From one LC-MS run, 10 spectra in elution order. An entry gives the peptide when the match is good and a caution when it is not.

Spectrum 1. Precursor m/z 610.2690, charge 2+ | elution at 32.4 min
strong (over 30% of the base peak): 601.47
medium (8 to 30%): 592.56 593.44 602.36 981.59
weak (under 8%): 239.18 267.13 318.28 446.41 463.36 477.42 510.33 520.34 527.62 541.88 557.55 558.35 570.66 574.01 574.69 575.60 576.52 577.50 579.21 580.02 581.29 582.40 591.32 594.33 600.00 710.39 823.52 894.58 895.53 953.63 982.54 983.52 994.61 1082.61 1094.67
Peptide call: HTSALC(cam)NSC(pam)R, 60%
Matched peaks:
710.39	y5
894.58	y7
981.59	y8
1082.61	y9
541.88	y9(2+)
239.18	b2
510.33	b5
601.47	parent-H2O(2+)
895.53	y7 M+1
982.54	y8 M+1

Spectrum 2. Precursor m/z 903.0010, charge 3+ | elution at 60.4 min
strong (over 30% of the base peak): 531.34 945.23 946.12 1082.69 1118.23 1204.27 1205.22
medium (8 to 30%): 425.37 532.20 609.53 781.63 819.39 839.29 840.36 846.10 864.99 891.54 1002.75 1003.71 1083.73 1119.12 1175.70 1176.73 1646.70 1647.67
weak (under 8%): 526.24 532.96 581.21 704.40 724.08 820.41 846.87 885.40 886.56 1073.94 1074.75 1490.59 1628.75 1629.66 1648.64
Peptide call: DGQGDAC(cam)DPDDDNDGVPDDR(me)DNC(cam)R, 30%; alternatively DGQGDAC(cam)DPDDDNDGVPDD(me)RDNC(cam)R, 25%; alternatively DGQGDAC(cam)DPDDDNDGVPDDRD(me)NC(cam)R, 25%; alternatively DGQGDAC(cam)DPDDDNDGVPD(me)DRDNC(cam)R, 5%
The fragments leave the site open.
Matched peaks for the first candidate:
425.37	y6(2+)
531.34	y8(2+)
609.53	y10(2+)
724.08	y12(2+)
781.63	y13(2+)
839.29	y14(2+)
945.23	y16(2+)
1002.75	y17(2+)
1082.69	y18(2+)
1118.23	y19(2+)
1175.70	y20(2+)
1204.27	y21(2+)
846.10	y22(3+)
864.99	y23(3+)
704.40	b7
819.39	b8
1490.59	b14
1646.70	b16
526.24	b6-H2O
1629.66	b16-NH3
820.41	b8 M+1
1647.67	b16 M+1

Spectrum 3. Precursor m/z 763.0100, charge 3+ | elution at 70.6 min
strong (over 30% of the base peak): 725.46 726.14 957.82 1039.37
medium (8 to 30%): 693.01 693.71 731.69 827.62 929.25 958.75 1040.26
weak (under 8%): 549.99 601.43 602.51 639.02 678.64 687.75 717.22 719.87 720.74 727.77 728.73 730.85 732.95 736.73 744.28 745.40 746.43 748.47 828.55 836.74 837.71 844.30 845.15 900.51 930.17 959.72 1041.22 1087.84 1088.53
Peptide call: LPYGGQC(cam)RPC(pam)PC(cam)PEGPGSQR, 70%
Matched peaks:
601.43	y6
900.51	y15(2+)
929.25	y16(2+)
957.82	y17(2+)
1039.37	y18(2+)
693.01	y18(3+)
725.46	y19(3+)
730.85	b12(2+)
827.62	y8 or y14-H2O(2+)

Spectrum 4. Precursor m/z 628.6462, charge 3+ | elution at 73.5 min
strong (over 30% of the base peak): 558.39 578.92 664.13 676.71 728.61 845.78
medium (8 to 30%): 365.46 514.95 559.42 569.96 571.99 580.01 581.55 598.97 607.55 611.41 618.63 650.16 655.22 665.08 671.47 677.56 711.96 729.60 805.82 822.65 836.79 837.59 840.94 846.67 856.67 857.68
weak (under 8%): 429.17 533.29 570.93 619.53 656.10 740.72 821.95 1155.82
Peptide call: GHP(ox)GPP(ox)GPP(ox)GEQGLP(ox)GLAGK, 30%
Matched peaks:
558.39	y6
671.47	y7
728.61	y8
856.67	y9
429.17	y9(2+)
1155.82	y12
845.78	y18(2+)
514.95	b11(2+)
607.55	b13(2+)
664.13	b14(2+)
805.82	b17(2+)
840.94	b18(2+)
836.79	y18-H2O(2+)
365.46	b8(2+) or b4
655.22	b14-H2O(2+) or y14(2+)
559.42	y6 M+1
857.68	y9 M+1

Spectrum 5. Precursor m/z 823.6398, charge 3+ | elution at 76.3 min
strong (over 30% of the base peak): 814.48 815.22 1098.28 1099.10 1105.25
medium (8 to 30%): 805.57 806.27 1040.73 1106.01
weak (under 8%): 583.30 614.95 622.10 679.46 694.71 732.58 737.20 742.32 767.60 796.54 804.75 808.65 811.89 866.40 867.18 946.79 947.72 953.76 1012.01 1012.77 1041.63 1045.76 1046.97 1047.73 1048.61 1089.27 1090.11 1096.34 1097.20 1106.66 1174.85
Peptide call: C(cam)VNGM(ox)C(cam)VC(pam)DDGYTGEDC(cam)RDR, 35%
Matched peaks:
614.95	y10(2+)
1105.25	y18(2+)

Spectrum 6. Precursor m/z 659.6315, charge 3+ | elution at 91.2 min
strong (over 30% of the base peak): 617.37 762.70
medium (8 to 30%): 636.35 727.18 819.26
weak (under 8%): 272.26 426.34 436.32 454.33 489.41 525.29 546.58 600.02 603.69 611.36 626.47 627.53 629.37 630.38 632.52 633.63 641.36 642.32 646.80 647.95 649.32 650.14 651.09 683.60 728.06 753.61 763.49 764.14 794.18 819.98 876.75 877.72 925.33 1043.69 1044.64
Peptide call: AGPDLASC(cam)LDVDEC(cam)R(me)ER, 25%; alternatively AGPDLASC(cam)LDVDE(me)C(cam)RER, 25%; alternatively AGPDLASC(cam)LDVDEC(cam)RE(me)R, 25%; alternatively AGPDLASC(cam)LDVD(me)EC(cam)RER, 5%
The fragments leave the site open.
Matched peaks for the first candidate:
489.41	y7(2+)
683.60	y10(2+)
727.18	y11(2+)
762.70	y12(2+)
819.26	y13(2+)
876.75	y14(2+)
925.33	y15(2+)
636.35	y16(3+)
454.33	b5
525.29	b6
617.37	y15(3+) or y4-NH3

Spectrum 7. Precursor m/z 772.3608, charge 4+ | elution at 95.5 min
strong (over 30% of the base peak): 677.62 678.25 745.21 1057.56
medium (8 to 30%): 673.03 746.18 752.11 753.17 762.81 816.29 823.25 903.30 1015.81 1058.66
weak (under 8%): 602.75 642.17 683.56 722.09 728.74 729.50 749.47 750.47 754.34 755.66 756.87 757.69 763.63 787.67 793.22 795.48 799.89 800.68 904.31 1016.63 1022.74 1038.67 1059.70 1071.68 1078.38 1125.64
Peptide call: KLYDYC(cam)DVPQC(cam)AAPSFDC(cam)GKPQVE(me)PK, 15%; alternatively KLYDYC(cam)DVPQC(cam)AAPSFD(me)C(cam)GKPQVEPK, 15%
The fragments leave the site open.
Matched peaks for the first candidate:
752.11	y13(2+)
823.25	y15(2+)
903.30	y16(2+)
677.62	y18(3+)
1057.56	b8
1015.81	y18(2+) or b17(2+)
1058.66	b8 M+1

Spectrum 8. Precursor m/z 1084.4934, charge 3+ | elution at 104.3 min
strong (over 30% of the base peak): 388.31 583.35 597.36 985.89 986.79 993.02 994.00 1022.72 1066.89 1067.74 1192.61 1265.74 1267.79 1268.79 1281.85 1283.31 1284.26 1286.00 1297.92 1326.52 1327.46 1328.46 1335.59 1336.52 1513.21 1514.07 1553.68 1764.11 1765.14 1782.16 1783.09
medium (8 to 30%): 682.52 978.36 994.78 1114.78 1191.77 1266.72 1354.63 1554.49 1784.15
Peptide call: VQSTELC(pam)AGHLAGGTDSC(cam)QGDSGGPLVC(cam)FEK, 35%
Matched peaks:
583.35	y4
682.52	y5
1265.74	y12
1553.68	y14
985.89	y19(2+)
1297.92	y25(2+)
1281.85	b12
994.00	b19(2+)
1022.72	b20(2+)
1286.00	b26(2+)
1335.59	b27(2+)
1191.77	y11-NH3
1192.61	b11-H2O
1114.78	b22-H2O(2+)
1266.72	y12 M+1
1554.49	y14 M+1

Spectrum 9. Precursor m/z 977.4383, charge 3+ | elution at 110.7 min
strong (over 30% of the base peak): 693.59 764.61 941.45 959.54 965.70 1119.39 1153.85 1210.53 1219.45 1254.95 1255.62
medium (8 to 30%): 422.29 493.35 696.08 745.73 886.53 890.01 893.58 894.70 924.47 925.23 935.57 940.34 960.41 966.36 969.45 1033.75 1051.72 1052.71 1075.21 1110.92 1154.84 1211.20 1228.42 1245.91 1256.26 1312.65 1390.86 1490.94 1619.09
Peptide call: AAFGQGSGPIM(ox)LDEVQ(deam)C(cam)TGTEASLADC(cam)K, 50%; alternatively AAFGQ(deam)GSGPIM(ox)LDEVQC(cam)TGTEASLADC(cam)K, 10%; alternatively AAFGQGSGP(ox)IMLDEVQ(deam)C(cam)TGTEASLADC(cam)K, 10%
The fragments leave the site open.
Matched peaks for the first candidate:
422.29	y3
493.35	y4
693.59	y6
764.61	y7
893.58	y8
1051.72	y10
886.53	b10
1033.75	b11
1390.86	b14
696.08	b14(2+)
745.73	b15(2+)
1619.09	b16
890.01	b17(2+)
1254.95	b25(2+)
1075.21	b21-H2O(2+)
1110.92	b22-H2O(2+)
1119.39	y20-H2O(2+) or b22(2+)
1312.65	y12 or b26(2+)
1052.71	y10 M+1

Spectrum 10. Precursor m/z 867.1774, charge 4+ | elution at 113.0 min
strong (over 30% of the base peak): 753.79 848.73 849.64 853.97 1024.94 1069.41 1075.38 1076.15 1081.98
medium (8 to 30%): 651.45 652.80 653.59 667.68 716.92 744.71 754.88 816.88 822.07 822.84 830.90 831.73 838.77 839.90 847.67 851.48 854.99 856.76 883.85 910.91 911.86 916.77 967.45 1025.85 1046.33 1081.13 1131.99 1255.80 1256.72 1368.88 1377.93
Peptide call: IESSSSQVAEGQTLDLNC(cam)LVAGQ(deam)AHAQVTWHK, 30%; alternatively IESSSSQVAEGQTLDLNC(cam)LVAGQAHAQ(deam)VTWHK, 25%; alternatively IESSSSQVAEGQTLDLN(deam)C(cam)LVAGQAHAQVTWHK, 15%; alternatively IESSSSQVAEGQTLDLNC(cam)LVAGQAHAQVTWHK at M+1, 10%
Matched peaks for the first candidate:
910.91	y16(2+)
967.45	y17(2+)
1024.94	y18(2+)
1081.98	y19(2+)
1131.99	y20(2+)
816.88	y22(3+)
916.77	y25(3+)
1046.33	y29(3+)
851.48	y7-H2O
853.97	y15(2+) or y23-H2O(3+)
1075.38	b11 or y30(3+)

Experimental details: Species sampled: Homo sapiens. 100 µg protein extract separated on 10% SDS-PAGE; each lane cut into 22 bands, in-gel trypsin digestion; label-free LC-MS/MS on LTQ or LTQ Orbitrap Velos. Conditions of this sample: material: carotid atherosclerotic plaque tissue; clinical group: carotid atherosclerosis; method: SDS-PAGE in-gel tryptic digest, label-free LC-MS/MS; fraction: gel band 2. For digestion, trypsin was used. Fragmentation technique: CID. Fragments were measured at unit resolution, so match them within 0.5 m/z.